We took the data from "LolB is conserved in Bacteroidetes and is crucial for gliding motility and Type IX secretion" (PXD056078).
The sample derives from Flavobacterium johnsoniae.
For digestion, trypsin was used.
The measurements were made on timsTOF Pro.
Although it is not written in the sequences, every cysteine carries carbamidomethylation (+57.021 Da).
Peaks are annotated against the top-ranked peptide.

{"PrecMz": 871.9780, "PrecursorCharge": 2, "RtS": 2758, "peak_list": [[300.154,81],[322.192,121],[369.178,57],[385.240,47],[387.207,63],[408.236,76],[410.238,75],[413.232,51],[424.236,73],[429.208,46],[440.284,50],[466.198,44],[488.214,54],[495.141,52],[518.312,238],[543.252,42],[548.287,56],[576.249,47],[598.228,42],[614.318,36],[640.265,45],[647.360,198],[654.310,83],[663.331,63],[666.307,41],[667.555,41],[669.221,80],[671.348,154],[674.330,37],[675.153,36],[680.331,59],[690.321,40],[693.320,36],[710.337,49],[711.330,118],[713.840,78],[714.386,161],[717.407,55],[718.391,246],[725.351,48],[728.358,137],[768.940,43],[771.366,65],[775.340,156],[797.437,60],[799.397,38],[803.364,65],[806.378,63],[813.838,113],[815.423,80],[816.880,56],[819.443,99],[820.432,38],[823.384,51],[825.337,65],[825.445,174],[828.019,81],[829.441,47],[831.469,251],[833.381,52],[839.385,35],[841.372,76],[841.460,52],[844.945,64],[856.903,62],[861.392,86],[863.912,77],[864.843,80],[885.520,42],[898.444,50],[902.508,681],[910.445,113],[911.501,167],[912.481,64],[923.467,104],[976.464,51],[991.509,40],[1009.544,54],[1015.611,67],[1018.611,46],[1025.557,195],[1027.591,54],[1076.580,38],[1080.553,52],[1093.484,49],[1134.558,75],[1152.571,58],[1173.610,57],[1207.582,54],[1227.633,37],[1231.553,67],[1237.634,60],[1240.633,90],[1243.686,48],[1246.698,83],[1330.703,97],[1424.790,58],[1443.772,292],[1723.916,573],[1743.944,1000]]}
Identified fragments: 322.192 = y(2) +FR, 518.312 = y(4) +PV, 647.360 = y(5) +E, 718.391 = y(6) +A, 831.469 = y(7) +L, 902.508 = y(8) +A, 1015.611 = y(9) +I, 1243.686 = y(11) +NN, 1330.703 = y(12) +S, 1443.772 = y(13) +I, 815.423 = y(15)++ +GE, 300.154 = b(3) +LGE, 413.232 = b(4) +I, 614.318 = b(6) +SN, 728.358 = b(7) +N, 912.481 = b(9) +IA, 1025.557 = b(10) +L, 710.337 = b(7)-H2O, 711.330 = b(7)-NH3, 429.208 = internal ISNN
Putative IDs:
- LGEISNNIALAEPVFR	almost certain, 99%
Modified residues: none
Precursor error: +3.0 ppm
Share of listed intensity explained: 32%
Bonds covered: 12 of 15
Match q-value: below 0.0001
Neutral mass: 1741.941 Da
Residues whose order the peaks leave open: G2-E3, P13-V14, F15-R16